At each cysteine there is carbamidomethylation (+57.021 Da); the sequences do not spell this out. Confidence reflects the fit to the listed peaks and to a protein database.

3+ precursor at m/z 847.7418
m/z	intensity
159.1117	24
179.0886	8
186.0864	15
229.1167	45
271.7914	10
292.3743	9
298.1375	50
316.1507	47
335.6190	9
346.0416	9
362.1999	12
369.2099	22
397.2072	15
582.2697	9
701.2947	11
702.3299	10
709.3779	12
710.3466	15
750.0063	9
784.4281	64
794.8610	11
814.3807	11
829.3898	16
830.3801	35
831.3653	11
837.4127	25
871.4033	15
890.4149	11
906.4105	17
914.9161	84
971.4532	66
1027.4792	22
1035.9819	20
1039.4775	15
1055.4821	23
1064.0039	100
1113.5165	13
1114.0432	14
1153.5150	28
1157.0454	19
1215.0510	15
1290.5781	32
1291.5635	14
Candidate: LDSVGQISNSHLHNSDQYGLNSR [99%]
Modified residues: none | Precursor mass error: +1.3 ppm | Explained intensity: 62% | Observed mass: 2540.204 Da | Stretches of unproven order: L1-D2, G5-Q6, S10-H11, S15-D16, Q17-R23
Interpreted peaks: internal-GQ 186.0864, b2 229.1167, b3-H2O 298.1375, b3 316.1507, b4-H2O 397.2072, y12++ 702.3299, y14++ 814.3807, y7 837.4127, y15++ 871.4033, y16-NH3++ 906.4105, y16++ 914.9161, y17++ 971.4532, y9 1039.4775, y19-NH3++ 1055.4821, y19++ 1064.0039, y20++ 1113.5165, y10 1153.5150, y21++ 1157.0454, y11 1290.5781

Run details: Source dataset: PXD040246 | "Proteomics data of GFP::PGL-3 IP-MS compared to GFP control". Sample source (organism): Caenorhabditis elegans. Experimental condition: material: embryos; treatment: heat stress (26 °C); extract: GFP-Trap immunoprecipitation. The protease here was trypsin. Peptides were fragmented with HCD and the spectra were recorded on Orbitrap Exploris 480.